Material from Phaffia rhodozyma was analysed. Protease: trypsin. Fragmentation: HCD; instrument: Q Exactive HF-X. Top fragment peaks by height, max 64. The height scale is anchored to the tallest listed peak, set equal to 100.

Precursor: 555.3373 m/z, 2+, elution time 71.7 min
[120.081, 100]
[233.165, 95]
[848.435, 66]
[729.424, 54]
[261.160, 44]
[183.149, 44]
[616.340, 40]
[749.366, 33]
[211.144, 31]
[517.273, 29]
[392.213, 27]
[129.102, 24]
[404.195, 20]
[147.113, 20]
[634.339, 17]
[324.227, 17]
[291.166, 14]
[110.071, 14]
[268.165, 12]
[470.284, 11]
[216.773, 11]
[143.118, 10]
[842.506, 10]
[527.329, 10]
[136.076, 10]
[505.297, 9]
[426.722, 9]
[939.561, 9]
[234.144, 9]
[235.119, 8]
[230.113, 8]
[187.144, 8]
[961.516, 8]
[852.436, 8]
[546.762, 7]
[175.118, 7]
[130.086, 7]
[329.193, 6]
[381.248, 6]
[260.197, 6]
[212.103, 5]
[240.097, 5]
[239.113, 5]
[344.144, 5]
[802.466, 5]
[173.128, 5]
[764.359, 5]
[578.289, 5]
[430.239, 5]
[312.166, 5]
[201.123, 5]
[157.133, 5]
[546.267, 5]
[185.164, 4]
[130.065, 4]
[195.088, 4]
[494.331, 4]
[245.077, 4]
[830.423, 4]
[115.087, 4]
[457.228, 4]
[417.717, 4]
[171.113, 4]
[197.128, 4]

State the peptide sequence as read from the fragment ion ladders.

Precursor at m/z 555.3373 and 2+, hence neutral mass 1108.660 Da.

From a start of water plus a proton (19.018), the y ions read from the C-terminal end:
y1 175.118: +156.100 = R
y3 329.193: +154.075 = a gap consistent with G + P
y4 430.239: +101.046 = T
y5 517.273: +87.034 = S
y6 616.340: +99.067 = V
y7 729.424: +113.084 = L/I
y8 842.506: +113.082 = L/I
y9 939.561: +97.055 = P
What remains between the final y ion and the whole peptide (MH+)? 170.11 = a gap consistent with A + V, or G + L/I

Series: b; read from: N-terminus; start: a proton (1.007):
b2 171.113: +170.106 = a gap consistent with A + V, or G + L/I
b3 268.165: +97.052 = P
b4 381.248: +113.083 = L/I
b5 494.331: +113.083 = L/I

Partial sequence: [gap 170.106]PLLVST[gap 154.075]R. Mass does not tell L from I, so L stands for either.

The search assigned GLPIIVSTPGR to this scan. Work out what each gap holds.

170.106 = GL (calculated 170.106)
154.075 = PG (calculated 154.074)
Whole peptide: calculated 1108.660 Da, measured 1108.660.

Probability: 0.99
Peaks accounted for:
- 729.424: y7
- 616.340: y6
- 517.273: y5
- 324.227: int(LPI)
- 268.165: b3
- 470.284: y9++
- 143.118: a2
- 842.506: y8
- 939.561: y9
- 175.118: y1
- 329.193: y3
- 381.248: b4
- 430.239: y4
- 312.166: y3-NH3
- 494.331: b5
- 171.113: b2
Probably co-isolated: FLVDEITGSK (2+), giving y1 147.113, y2 234.144, b2 261.160, y3 291.166, y4 392.213, y5 505.297, y6 634.339, y7 749.366, y8 848.435, y9 961.516